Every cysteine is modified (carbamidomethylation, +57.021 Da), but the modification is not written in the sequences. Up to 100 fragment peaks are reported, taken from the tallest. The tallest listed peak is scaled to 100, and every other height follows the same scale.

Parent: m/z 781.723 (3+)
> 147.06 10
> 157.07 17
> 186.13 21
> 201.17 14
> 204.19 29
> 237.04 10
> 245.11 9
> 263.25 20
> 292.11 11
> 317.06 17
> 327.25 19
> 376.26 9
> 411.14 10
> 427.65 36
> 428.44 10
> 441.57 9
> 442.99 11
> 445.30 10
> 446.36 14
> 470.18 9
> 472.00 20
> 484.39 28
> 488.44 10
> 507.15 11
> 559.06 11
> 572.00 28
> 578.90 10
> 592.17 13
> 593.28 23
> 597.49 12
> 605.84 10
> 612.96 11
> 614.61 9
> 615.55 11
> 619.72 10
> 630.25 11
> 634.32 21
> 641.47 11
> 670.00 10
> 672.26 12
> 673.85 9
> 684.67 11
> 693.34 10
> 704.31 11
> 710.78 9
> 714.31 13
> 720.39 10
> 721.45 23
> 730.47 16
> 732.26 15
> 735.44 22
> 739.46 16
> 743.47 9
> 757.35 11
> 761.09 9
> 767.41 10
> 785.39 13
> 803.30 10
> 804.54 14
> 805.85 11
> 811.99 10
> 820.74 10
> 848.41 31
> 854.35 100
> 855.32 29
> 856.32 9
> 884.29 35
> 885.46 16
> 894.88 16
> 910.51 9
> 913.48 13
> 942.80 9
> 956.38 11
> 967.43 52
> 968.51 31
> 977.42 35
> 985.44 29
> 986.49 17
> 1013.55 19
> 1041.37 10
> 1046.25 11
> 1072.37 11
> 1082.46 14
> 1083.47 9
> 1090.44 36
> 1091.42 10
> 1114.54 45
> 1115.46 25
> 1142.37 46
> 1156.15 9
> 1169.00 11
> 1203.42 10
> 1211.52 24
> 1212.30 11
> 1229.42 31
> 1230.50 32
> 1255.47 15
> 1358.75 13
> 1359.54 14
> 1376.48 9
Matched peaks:
147.06 y1
317.06 y3
327.25 b3
427.65 b8 2+
446.36 y4
484.39 b9 2+
593.28 y5
615.55 b11 2+ or y10 2+
704.31 y6-NH3
730.47 b13 2+
811.99 b14 2+
854.35 b8
855.32 b8 M+1
884.29 y7
885.46 y7 M+1
967.43 b9
968.51 b9 M+1
985.44 y8
986.49 y8 M+1
1090.44 b19-H2O 2+ or b19-NH3 2+
1114.54 y9 or b10
1211.52 b11-H2O or y10-H2O
1229.42 y10
Likeliest peptide: LGRPSVEDIFDETYQFEIGK, probability 99%
Mods: none | Molecular formula: C106H159N25O35 | Protein: Transketolase, pyridine binding domain protein (HMPREF0389_01124, D6GQZ6) | Species: Filifactor alocis | Order not fixed by the main ion series: L1-R3, P4-D8, D11-E12, I18-G19

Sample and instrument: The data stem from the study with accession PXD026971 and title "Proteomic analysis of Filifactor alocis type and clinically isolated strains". Taxon: Filifactor alocis. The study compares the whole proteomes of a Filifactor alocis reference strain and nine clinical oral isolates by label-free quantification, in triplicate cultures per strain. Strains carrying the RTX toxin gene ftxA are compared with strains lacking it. Conditions of this sample: material: cells; medium: fastidious anaerobe agar; time: 3 days; extract: tryptic digest (PreOmics iST). Protein digestion was performed with trypsin. Instrument: Orbitrap Fusion, HCD. Fragments were measured at unit resolution, so match them within 0.5 m/z.